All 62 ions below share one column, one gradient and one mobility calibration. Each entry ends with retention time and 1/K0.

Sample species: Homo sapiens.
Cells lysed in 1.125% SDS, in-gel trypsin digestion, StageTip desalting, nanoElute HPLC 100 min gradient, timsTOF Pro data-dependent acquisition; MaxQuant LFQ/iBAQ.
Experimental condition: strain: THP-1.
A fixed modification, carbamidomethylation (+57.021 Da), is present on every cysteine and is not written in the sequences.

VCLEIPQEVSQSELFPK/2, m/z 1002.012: 80.3 min, 1/K0 1.147
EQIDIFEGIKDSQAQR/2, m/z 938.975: 61.4 min, 1/K0 1.172
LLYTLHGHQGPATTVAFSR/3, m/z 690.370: 45.6 min, 1/K0 0.921
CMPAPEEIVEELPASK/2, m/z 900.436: 74.5 min, 1/K0 1.096
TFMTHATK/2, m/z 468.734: 6.9 min, 1/K0 0.820
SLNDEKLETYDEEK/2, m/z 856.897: 26.3 min, 1/K0 1.079
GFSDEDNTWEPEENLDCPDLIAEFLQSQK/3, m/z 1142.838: 92.3 min, 1/K0 1.066
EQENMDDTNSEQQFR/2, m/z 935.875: 21.1 min, 1/K0 1.072
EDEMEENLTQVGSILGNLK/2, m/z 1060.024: 88.1 min, 1/K0 1.200
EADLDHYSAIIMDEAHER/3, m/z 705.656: 65.4 min, 1/K0 0.951
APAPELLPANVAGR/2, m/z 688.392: 52.6 min, 1/K0 0.964
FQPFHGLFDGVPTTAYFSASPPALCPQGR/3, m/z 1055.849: 86.7 min, 1/K0 1.048
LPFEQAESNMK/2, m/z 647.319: 39.6 min, 1/K0 0.957
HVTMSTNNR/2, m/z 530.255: 2.7 min, 1/K0 0.844
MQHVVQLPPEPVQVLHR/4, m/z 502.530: 55.4 min, 1/K0 0.810
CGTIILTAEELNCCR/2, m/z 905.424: 64.1 min, 1/K0 1.116
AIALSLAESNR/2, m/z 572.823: 42.2 min, 1/K0 0.903
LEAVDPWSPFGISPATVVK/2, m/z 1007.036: 86.9 min, 1/K0 1.172
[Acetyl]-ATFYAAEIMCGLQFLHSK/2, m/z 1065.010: 90.9 min, 1/K0 1.330
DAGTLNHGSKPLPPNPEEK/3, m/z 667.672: 18.0 min, 1/K0 0.870
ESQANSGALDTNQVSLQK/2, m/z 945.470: 32.6 min, 1/K0 1.114
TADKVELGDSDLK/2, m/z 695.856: 22.8 min, 1/K0 0.996
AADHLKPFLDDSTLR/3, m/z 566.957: 44.5 min, 1/K0 0.851
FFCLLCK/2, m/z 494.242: 61.7 min, 1/K0 0.818
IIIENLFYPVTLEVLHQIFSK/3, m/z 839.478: 95.3 min, 1/K0 1.064
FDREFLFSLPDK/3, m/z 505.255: 72.6 min, 1/K0 0.771
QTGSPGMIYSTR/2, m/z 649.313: 24.7 min, 1/K0 0.921
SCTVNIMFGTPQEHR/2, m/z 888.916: 46.2 min, 1/K0 1.085
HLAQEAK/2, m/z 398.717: 7.5 min, 1/K0 0.762
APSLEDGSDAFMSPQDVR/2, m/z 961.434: 61.6 min, 1/K0 1.128
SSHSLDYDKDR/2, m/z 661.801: 6.4 min, 1/K0 0.938
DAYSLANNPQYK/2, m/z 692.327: 32.6 min, 1/K0 0.949
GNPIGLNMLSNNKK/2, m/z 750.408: 42.6 min, 1/K0 1.060
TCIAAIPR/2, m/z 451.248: 27.1 min, 1/K0 0.788
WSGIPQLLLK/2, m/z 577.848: 79.0 min, 1/K0 0.885
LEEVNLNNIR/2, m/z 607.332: 46.1 min, 1/K0 0.925
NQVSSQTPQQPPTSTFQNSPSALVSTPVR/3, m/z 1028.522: 63.0 min, 1/K0 1.019
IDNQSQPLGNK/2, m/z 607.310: 9.5 min, 1/K0 0.902
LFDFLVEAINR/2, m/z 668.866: 88.5 min, 1/K0 0.960
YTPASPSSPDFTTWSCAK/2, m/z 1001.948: 59.6 min, 1/K0 1.144
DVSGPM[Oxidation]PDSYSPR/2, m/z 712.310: 25.1 min, 1/K0 0.965
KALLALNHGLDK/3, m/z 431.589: 24.4 min, 1/K0 0.747
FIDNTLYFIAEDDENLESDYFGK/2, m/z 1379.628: 89.9 min, 1/K0 1.390
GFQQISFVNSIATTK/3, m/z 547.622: 71.2 min, 1/K0 0.821
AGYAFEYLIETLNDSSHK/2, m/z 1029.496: 86.8 min, 1/K0 1.268
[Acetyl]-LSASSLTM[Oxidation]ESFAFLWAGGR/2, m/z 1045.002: 91.8 min, 1/K0 1.187
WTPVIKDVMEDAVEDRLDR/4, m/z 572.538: 76.8 min, 1/K0 0.838
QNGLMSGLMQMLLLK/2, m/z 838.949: 94.8 min, 1/K0 1.069
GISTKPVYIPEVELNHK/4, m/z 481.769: 50.8 min, 1/K0 0.803
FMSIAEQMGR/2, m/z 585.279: 47.7 min, 1/K0 0.883
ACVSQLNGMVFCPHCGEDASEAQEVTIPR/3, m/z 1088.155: 69.7 min, 1/K0 1.136
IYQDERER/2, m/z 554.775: 4.3 min, 1/K0 0.885
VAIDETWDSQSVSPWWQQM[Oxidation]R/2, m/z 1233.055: 79.3 min, 1/K0 1.277
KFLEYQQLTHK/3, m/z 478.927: 26.8 min, 1/K0 0.742
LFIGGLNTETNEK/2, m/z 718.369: 56.3 min, 1/K0 0.986
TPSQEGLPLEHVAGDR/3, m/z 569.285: 37.3 min, 1/K0 0.825
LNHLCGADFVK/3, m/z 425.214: 29.7 min, 1/K0 0.786
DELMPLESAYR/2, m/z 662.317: 62.9 min, 1/K0 0.939
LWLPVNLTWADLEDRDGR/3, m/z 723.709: 88.0 min, 1/K0 0.992
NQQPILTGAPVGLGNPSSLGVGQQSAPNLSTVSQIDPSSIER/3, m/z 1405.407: 85.0 min, 1/K0 1.181
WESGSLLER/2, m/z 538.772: 40.6 min, 1/K0 0.855
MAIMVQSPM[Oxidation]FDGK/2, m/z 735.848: 59.4 min, 1/K0 0.990